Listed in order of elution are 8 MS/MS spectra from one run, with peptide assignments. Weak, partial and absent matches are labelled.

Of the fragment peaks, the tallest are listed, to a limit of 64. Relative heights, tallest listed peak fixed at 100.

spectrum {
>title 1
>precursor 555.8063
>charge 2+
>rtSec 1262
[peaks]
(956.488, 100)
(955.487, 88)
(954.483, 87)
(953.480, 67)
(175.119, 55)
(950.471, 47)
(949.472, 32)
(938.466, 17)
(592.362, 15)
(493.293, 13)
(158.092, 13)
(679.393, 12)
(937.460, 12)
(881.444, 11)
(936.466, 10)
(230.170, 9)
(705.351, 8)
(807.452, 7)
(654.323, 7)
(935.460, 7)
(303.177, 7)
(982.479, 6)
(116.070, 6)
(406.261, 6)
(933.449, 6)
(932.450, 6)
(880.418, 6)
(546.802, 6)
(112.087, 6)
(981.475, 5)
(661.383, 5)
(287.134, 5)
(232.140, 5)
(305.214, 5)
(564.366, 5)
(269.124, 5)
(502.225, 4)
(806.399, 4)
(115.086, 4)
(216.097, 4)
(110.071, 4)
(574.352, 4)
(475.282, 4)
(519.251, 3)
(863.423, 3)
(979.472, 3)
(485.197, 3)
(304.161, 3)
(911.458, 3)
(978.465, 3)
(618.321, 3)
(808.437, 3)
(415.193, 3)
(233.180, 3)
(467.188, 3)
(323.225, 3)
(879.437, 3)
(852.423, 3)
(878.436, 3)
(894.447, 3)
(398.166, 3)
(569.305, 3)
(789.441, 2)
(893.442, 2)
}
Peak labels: 175.119 y1, 304.161 y2, 519.251 y4, 618.321 y5, 705.351 y6, 406.261 b1, 493.293 b2, 592.362 b3, 679.393 b4, 807.452 b5, 158.092 y1-NH3, 287.134 y2-NH3, 415.193 y3-NH3, 502.225 y4-NH3, 475.282 b2-H2O, 574.352 b3-H2O, 661.383 b4-H2O, 789.441 b5-H2O, 564.366 a3, 546.802 p-H2O++, 112.087 imm R-NH3, 305.214 tag ion
Leading candidate: [TMTpro]-TSVSQQ[Deamidated]R
How sure: 99%

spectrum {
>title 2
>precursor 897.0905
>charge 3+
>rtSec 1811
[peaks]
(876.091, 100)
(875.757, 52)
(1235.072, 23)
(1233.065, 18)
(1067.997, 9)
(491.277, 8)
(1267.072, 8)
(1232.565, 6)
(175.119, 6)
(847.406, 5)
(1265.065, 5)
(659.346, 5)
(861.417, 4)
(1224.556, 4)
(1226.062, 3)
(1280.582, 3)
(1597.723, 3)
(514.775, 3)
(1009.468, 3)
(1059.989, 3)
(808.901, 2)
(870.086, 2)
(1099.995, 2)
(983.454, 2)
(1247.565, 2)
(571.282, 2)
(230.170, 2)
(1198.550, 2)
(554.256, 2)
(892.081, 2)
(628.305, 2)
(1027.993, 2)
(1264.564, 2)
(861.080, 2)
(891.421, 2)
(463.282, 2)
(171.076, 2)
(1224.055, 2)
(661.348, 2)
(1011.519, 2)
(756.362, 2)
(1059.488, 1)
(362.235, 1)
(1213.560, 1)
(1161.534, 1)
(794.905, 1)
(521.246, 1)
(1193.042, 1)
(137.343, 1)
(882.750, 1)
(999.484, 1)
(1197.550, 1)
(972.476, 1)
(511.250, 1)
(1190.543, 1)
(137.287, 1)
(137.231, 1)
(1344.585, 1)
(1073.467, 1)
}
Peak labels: 175.119 y1, 571.282 y5, 628.305 y6, 756.362 y7, 1073.467 y10, 1344.585 y13, 1099.995 y22++, 362.235 b1, 491.277 b2, 661.348 b4, 514.775 b8++, 808.901 b14++, 1059.989 b19++, 554.256 y5-NH3, 1009.468 y10-CH4SO, 1280.582 y13-CH4SO, 1597.723 y16-CH4SO, 1067.997 y22-CH4SO++, 1011.519 b8-NH3, 463.282 a2, 875.757 p-CH4SO+++, 891.421 p-NH3+++, 876.091 p-CH4SO+++ isotope
Leading candidate: [TMTpro]-GEP[Oxidation]GPGGRP[Oxidation]GFP[Oxidation]GTP[Oxidation]GM[Oxidation]QGPP[Oxidation]GER
How sure: 35%

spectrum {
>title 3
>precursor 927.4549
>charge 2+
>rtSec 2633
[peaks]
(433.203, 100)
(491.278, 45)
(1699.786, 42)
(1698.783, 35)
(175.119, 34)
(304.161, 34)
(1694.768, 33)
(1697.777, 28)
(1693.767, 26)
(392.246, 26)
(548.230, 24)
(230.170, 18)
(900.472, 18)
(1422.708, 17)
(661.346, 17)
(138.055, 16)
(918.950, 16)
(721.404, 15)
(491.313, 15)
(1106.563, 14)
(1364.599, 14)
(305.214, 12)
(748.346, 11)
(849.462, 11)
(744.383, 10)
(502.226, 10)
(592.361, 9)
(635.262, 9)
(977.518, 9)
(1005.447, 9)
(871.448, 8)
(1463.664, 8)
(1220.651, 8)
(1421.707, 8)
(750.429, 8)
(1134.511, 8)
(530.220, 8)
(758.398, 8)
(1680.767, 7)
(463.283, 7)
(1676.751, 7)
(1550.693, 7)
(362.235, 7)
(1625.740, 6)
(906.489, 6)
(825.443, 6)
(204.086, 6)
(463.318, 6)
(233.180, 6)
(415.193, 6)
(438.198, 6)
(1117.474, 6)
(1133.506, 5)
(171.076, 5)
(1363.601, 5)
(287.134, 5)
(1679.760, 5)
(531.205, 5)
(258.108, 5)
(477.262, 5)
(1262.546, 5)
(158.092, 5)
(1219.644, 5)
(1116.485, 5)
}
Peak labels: 175.119 y1, 304.161 y2, 433.203 y3, 548.230 y4, 635.262 y5, 748.346 y6, 1005.447 y9, 1133.506 y10, 1262.546 y11, 1363.601 y12, 392.246 b1, 491.313 b2, 592.361 b3, 721.404 b4, 849.462 b5, 906.489 b6, 977.518 b7, 1106.563 b8, 1219.644 b9, 1421.707 b11, 158.092 y1-NH3, 287.134 y2-NH3, 415.193 y3-H2O, 530.220 y4-H2O, 531.205 y4-NH3, 1116.485 y10-NH3, 463.318 a2, 258.108 int EQ, 305.214 tag ion
Leading candidate: [TMTpro]-SVTEQGAELSN[Deamidated]EER
How sure: 99%

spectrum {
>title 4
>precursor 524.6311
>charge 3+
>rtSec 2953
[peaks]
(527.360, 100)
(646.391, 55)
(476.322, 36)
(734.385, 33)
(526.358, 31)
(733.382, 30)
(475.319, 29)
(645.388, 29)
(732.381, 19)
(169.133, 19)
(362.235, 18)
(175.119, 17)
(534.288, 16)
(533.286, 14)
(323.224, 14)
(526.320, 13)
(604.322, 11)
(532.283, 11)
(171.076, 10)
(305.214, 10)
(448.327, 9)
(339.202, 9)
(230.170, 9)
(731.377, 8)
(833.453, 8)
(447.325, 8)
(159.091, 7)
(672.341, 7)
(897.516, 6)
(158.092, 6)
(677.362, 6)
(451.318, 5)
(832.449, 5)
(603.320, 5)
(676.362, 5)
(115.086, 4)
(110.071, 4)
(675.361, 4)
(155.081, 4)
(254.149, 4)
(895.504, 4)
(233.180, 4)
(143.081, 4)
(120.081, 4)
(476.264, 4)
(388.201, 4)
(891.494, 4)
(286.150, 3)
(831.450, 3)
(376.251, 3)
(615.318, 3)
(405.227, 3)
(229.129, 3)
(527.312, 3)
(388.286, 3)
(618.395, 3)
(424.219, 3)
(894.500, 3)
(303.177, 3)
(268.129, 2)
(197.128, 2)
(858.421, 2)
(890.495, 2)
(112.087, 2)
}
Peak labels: 175.119 y1, 303.177 y3, 532.283 y6, 603.320 y7, 731.377 y9, 362.235 b1, 475.319 b2, 645.388 b4, 158.092 y1-NH3, 229.129 y2-NH3, 286.150 y3-NH3, 447.325 a2, 112.087 imm R-NH3, 305.214 tag ion
Leading candidate: [TMTpro]-GIP[Oxidation]GPVGAAGATGAR
How sure: 75%

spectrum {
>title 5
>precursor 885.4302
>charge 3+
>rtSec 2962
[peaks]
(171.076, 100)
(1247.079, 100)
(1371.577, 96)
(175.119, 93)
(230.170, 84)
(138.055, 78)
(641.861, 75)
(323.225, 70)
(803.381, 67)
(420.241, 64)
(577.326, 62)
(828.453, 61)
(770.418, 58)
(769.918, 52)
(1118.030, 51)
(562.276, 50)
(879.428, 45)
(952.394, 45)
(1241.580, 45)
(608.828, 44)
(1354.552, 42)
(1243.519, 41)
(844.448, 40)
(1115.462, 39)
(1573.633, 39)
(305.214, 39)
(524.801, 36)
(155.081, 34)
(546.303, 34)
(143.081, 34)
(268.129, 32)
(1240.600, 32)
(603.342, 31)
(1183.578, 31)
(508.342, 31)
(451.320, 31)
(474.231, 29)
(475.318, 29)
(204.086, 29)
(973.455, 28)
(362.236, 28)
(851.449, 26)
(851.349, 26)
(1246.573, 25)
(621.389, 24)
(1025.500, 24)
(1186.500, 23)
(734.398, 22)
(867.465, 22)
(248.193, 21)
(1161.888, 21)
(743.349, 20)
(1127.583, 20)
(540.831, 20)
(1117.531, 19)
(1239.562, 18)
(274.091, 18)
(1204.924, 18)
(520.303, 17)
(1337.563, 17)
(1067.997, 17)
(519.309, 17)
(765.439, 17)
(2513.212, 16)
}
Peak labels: 175.119 y1, 562.276 y5, 851.349 y7, 952.394 y8, 1115.462 y9, 1186.500 y10, 1243.519 y11, 1371.577 y12, 1573.633 y14, 1067.997 y16++, 1117.531 y17++, 420.241 b1, 519.309 b2, 540.831 b4++, 641.861 b6++, 734.398 b8++, 769.918 b9++, 851.449 b10++, 1354.552 y12-NH3, 879.428 p-NH3+++, 305.214 tag ion, 770.418 b9++ isotope, 1118.030 y17++ isotope
Leading candidate: [TMTpro]-DVK[TMTpro]ESDQGAYTC[Carbamidomethyl]EAMNAR picked at isotope +1
How sure: 99%

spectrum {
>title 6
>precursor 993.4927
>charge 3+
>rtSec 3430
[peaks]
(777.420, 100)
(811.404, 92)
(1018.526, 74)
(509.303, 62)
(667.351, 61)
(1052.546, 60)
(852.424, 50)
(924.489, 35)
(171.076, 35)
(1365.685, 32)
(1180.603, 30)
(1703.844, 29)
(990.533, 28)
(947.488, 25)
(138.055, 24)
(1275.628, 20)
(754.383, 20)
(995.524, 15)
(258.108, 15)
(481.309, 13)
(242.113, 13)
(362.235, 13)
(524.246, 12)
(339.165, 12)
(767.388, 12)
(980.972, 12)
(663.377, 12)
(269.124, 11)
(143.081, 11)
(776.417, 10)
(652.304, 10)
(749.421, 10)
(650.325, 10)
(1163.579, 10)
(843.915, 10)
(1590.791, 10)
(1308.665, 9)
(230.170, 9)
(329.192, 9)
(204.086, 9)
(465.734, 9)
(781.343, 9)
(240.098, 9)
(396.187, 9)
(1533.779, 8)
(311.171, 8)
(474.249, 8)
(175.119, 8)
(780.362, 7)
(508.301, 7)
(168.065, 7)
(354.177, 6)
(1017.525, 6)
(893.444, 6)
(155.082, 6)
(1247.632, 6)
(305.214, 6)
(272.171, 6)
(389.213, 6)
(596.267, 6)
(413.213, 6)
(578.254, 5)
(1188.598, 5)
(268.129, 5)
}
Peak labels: 175.119 y1, 272.171 y2, 329.192 y3, 667.351 y7, 754.383 y8, 811.404 y9, 924.489 y10, 995.524 y11, 1052.546 y12, 1180.603 y13, 1308.665 y14, 1365.685 y15, 1533.779 y17, 767.388 y17++, 1590.791 y18, 1703.844 y19, 852.424 y19++, 980.972 y22++, 362.235 b1, 509.303 b2, 663.377 b4, 777.420 b5, 947.488 b7, 1018.526 b8, 1188.598 b10, 1275.628 b11, 650.325 y7-NH3, 1163.579 y13-NH3, 843.915 y19-NH3++, 481.309 a2, 749.421 a5, 990.533 a8, 1247.632 a11, 143.081 int P[Oxidation]G-CO, 155.082 int PG, 171.076 int P[Oxidation]G, 240.098 int P[Oxidation]GS-H2O, 242.113 int P[Oxidation]GA, 258.108 int P[Oxidation]GS, 268.129 int P[Oxidation]GP, 269.124 int PGN, 339.165 int P[Oxidation]GPA, 354.177 int PAGQ, 396.187 int P[Oxidation]GPAG, 524.246 int P[Oxidation]GPAGQ, 305.214 tag ion
Leading candidate: [TMTpro]-GFPGNP[Oxidation]GAP[Oxidation]GSP[Oxidation]GPAGQQGAIGSP[Oxidation]GPAGPR
How sure: 70%

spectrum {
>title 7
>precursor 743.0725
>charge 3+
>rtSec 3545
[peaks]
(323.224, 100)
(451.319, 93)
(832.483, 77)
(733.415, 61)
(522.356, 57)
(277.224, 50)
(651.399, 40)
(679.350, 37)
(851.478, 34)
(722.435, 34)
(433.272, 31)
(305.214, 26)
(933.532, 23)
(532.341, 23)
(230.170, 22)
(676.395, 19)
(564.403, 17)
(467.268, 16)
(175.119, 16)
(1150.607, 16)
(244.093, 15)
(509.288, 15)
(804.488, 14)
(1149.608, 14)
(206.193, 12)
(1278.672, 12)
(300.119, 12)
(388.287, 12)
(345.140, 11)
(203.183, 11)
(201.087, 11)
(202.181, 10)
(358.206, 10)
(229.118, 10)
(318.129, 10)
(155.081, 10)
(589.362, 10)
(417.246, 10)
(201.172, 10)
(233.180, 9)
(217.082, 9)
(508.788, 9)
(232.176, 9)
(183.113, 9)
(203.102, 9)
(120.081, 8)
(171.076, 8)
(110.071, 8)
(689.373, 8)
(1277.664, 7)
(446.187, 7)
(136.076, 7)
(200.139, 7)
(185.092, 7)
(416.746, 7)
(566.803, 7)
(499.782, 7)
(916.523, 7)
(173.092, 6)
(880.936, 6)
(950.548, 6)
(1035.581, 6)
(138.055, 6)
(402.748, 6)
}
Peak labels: 451.319 y1, 522.356 y2, 651.399 y3, 722.435 y4, 851.478 y5, 950.548 y6, 433.272 b1, 532.341 b2, 589.362 b3, 676.395 b4, 733.415 b5, 832.483 b6, 933.532 b7, 1149.608 b9, 1277.664 b10, 467.268 y6-NH3++, 804.488 a6, 173.092 int Q[Deamidated]A-CO, 185.092 int TT-H2O, 201.087 int Q[Deamidated]A, 203.102 int TT, 217.082 int TD, 229.118 int VQ[Deamidated], 244.093 int DQ, 300.119 int TTD-H2O, 318.129 int TTD, 345.140 int TDQ, 446.187 int TTDQ, 305.214 tag ion, 1150.607 b9 isotope
Leading candidate: [TMTpro]-QVGSGVTTDQVQ[Deamidated]AEAK[TMTpro]
How sure: 99%

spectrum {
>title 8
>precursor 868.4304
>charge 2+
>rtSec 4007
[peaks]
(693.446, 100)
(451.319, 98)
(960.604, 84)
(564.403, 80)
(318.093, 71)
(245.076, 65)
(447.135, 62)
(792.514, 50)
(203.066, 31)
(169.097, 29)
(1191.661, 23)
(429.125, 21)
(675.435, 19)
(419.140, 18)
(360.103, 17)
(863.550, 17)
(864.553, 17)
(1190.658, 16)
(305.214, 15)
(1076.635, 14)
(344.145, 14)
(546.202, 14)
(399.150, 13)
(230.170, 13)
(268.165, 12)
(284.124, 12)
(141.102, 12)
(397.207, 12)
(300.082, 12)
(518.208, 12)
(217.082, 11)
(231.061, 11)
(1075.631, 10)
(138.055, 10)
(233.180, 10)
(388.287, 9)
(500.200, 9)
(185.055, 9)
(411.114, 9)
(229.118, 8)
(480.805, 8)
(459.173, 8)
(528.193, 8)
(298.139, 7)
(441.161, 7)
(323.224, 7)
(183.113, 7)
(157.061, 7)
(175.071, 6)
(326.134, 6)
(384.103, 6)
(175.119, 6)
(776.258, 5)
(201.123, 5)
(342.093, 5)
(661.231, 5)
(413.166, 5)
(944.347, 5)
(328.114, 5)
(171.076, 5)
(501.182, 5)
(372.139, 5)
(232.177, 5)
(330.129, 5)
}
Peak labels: 451.319 y1, 564.403 y2, 693.446 y3, 792.514 y4, 863.550 y5, 960.604 y6, 480.805 y6++, 1075.631 y7, 1190.658 y8, 203.066 b2, 318.093 b3, 447.135 b4, 546.202 b5, 661.231 b6, 776.258 b7, 944.347 b9, 675.435 y3-H2O, 185.055 b2-H2O, 300.082 b3-H2O, 429.125 b4-H2O, 528.193 b5-H2O, 175.071 a2, 419.140 a4, 518.208 a5, 141.102 int PA-CO, 169.097 int PA, 201.123 int EV-CO, 217.082 int DE-CO, 229.118 int EV, 231.061 int DD, 245.076 int DE, 268.165 int PAV, 284.124 int DPA, 326.134 int DEV-H2O, 328.114 int DDP, 330.129 int VDD, 342.093 int DDE-H2O, 344.145 int DEV, 360.103 int DDE, 397.207 int PAVE, 399.150 int DDPA, 459.173 int DDEV, 305.214 tag ion, 864.553 y5 isotope, 1191.661 y8 isotope
Leading candidate: SDDEVDDPAVELK[TMTpro]
How sure: 99%

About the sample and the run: The biological material was derived from Homo sapiens. Cleavage enzyme: trypsin. Tandem mass spectra were obtained on Orbitrap Exploris 480 by means of HCD fragmentation.